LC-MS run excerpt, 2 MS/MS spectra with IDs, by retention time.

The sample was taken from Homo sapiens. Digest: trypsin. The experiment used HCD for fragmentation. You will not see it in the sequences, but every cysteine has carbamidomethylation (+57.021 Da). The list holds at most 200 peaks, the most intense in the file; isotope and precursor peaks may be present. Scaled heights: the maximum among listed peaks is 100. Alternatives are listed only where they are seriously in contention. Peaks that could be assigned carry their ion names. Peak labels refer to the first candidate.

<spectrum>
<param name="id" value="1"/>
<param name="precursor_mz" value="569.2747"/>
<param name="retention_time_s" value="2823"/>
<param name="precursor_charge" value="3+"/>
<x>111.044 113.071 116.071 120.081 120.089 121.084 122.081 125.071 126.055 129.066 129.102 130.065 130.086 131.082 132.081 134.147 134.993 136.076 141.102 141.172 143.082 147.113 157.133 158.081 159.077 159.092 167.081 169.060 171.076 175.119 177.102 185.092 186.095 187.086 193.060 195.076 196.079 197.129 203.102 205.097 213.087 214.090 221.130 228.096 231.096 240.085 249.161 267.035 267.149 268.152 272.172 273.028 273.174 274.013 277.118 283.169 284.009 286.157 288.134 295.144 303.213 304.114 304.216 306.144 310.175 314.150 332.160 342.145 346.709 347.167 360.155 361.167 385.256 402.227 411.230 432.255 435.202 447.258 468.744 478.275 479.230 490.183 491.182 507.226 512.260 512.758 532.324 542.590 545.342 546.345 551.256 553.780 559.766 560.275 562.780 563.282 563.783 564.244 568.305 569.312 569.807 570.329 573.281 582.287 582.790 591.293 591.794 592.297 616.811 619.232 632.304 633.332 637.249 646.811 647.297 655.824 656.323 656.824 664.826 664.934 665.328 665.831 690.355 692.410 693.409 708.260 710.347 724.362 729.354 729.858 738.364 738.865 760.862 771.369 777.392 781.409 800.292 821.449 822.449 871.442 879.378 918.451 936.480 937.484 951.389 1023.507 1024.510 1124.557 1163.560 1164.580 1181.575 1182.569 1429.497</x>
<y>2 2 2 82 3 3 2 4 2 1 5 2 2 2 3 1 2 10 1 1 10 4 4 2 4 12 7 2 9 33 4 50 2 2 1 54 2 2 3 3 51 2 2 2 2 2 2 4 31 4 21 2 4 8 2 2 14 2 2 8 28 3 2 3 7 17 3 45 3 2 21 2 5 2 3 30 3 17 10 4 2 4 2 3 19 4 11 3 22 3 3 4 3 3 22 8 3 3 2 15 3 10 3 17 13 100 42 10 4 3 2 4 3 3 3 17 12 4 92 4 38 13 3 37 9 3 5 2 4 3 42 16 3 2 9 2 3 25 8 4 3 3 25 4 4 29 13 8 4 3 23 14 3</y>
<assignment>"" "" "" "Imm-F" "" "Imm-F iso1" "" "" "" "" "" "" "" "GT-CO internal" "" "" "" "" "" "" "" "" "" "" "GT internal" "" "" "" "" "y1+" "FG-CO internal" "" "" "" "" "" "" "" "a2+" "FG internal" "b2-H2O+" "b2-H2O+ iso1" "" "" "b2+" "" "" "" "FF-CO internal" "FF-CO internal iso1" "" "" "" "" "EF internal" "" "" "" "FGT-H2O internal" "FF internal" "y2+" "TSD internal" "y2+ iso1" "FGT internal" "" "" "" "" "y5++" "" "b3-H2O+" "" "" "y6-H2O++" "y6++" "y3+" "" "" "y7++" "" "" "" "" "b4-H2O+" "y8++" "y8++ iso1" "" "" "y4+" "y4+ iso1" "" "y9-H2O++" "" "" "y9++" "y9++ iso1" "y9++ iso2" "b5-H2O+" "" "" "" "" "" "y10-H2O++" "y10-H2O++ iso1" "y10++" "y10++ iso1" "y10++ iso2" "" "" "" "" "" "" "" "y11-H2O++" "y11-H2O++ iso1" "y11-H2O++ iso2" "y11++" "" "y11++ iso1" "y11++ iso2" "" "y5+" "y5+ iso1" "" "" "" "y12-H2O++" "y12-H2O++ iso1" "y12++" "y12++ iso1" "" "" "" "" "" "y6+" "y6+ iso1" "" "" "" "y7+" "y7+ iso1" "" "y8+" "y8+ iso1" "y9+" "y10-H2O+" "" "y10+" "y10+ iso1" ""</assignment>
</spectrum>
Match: [Acetyl]-STFFGTSDEFIEKR
ID confidence: 99%
Mods: acetylation on the N-terminus
Precursor mass error: +1.6 ppm
Bond coverage: 12 of 13
Protein: Sorting nexin-11 (SNX11, Q9Y5W9)
Organism: Homo sapiens

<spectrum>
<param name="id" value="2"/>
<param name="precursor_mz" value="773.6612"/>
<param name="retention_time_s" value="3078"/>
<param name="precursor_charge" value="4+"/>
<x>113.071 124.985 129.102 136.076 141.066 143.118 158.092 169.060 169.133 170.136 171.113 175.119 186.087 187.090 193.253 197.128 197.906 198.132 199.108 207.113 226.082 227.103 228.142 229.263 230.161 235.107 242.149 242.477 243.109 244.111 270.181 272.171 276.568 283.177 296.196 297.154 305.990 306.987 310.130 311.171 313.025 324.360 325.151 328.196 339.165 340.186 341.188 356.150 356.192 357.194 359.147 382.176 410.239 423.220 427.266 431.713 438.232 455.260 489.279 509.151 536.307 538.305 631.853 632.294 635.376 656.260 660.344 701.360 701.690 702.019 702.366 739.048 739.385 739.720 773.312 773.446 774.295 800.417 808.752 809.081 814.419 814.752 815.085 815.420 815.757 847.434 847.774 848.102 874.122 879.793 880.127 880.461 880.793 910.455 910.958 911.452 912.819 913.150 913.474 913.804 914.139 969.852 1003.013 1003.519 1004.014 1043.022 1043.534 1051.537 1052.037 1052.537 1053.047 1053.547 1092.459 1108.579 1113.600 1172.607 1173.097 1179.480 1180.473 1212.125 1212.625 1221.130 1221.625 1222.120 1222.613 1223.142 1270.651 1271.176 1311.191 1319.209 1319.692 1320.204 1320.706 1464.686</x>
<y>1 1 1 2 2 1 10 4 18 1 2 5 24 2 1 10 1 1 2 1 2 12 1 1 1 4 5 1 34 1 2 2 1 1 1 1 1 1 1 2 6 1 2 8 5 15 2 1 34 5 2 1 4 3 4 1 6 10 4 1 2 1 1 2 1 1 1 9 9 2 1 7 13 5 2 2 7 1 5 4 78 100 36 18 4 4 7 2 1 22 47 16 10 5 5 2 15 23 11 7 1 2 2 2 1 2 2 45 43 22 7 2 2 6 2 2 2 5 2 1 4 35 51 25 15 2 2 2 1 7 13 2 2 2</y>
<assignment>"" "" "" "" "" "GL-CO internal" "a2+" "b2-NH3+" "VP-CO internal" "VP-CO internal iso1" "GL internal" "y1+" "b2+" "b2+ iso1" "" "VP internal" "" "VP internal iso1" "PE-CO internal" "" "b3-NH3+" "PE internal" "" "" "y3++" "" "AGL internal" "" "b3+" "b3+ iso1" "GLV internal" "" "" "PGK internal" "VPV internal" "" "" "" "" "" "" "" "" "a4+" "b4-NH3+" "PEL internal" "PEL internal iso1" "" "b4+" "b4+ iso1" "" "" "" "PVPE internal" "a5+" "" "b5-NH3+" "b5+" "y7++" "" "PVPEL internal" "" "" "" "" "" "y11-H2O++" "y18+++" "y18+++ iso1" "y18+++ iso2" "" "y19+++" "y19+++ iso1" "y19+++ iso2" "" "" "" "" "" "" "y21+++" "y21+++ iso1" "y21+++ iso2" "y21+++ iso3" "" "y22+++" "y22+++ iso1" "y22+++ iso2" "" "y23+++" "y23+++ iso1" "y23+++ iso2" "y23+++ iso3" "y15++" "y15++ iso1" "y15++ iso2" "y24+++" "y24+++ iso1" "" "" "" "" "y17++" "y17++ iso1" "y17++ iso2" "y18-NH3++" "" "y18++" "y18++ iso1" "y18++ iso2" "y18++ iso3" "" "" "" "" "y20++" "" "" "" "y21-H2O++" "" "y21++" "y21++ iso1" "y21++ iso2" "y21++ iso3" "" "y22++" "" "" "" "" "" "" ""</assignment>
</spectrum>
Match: NAGLVPVPELPGKSTFFGTSDEFIEKRR
ID confidence: 99%
Mods: none
Precursor mass error: +0.6 ppm
Bond coverage: 14 of 27
Protein: Sorting nexin-11 (SNX11, Q9Y5W9)
Organism: Homo sapiens